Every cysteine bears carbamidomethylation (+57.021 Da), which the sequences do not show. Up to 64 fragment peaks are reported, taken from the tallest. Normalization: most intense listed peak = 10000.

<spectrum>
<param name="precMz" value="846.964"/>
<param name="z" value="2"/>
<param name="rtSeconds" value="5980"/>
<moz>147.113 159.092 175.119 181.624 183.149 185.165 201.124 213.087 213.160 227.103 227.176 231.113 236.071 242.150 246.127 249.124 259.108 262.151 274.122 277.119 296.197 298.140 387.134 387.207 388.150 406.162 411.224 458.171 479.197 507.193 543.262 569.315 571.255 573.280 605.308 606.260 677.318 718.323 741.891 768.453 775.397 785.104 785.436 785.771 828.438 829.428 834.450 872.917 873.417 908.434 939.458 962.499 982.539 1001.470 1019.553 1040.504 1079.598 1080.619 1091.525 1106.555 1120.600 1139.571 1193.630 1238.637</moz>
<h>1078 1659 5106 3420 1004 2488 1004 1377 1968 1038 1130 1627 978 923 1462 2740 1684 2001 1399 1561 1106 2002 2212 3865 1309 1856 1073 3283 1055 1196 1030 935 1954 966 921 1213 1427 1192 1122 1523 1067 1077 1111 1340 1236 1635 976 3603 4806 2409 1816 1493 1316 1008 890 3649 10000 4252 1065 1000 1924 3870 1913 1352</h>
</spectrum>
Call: LLCINPPLFEIHQV
Estimated confidence: likely
Not ruled out: none
What each peak is: 227.176 -> b2; 387.207 -> b3; 982.539 -> y8; 1079.598 -> y9; 1193.630 -> y10

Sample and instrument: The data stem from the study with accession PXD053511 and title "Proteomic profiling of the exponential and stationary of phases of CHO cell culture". Organism of origin: Cricetulus griseus. Sample conditions: strain: CHO-K1GS (non-antibody producing); material: cell pellet; medium: CD FortiCHO with 4 mM L-glutamine; treatment: cycloheximide before harvest; dose: 100 µg/ml for 5 min; time: 96 h (exponential phase). enzyme=trypsin. Fragmentation: HCD; instrument: Orbitrap Eclipse.